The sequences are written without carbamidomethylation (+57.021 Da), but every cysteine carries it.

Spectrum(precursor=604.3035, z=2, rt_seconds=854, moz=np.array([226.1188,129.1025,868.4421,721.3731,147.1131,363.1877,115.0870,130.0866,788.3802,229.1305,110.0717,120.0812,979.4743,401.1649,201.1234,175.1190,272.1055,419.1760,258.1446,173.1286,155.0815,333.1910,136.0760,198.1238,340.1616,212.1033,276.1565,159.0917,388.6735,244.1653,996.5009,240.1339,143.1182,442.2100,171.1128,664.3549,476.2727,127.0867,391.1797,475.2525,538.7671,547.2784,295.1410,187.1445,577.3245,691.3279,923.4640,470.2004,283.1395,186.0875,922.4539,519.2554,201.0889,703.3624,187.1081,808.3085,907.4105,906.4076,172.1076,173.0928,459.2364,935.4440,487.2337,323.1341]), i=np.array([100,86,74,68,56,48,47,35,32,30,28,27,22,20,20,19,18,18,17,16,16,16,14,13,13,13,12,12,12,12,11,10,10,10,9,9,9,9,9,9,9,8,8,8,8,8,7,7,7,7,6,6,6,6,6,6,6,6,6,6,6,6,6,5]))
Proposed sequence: GGPQFGSTISEK (99%)
Modified residues: none
Formula: C52H82N14O19
Error: +3.6 ppm
Share of listed intensity explained: 63%
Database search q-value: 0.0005
Observed mass: 1206.592 Da
Peaks accounted for: 120.0812 [imm F], 127.0867 [internal-GP-CO], 129.1025 [y1-H2O], 130.0866 [y1-NH3], 147.1131 [y1], 155.0815 [internal-GP], 173.1286 [internal-IS-CO], 198.1238 [internal-PQ-CO], 201.1234 [internal-IS], 212.1033 [b3], 226.1188 [internal-PQ], 258.1446 [y2-H2O], 276.1565 [y2], 283.1395 [internal-GPQ], 323.1341 [b4-NH3], 340.1616 [b4], 363.1877 [y3], 459.2364 [a5], 470.2004 [b5-NH3], 476.2727 [y4], 487.2337 [b5], 538.7671 [y10-NH3++], 547.2784 [y10++], 577.3245 [y5], 664.3549 [y6], 703.3624 [y7-H2O], 721.3731 [y7], 868.4421 [y8], 979.4743 [y9-NH3], 996.5009 [y9]

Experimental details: Proteins were subjected to digestion with trypsin. Spectra from Q Exactive.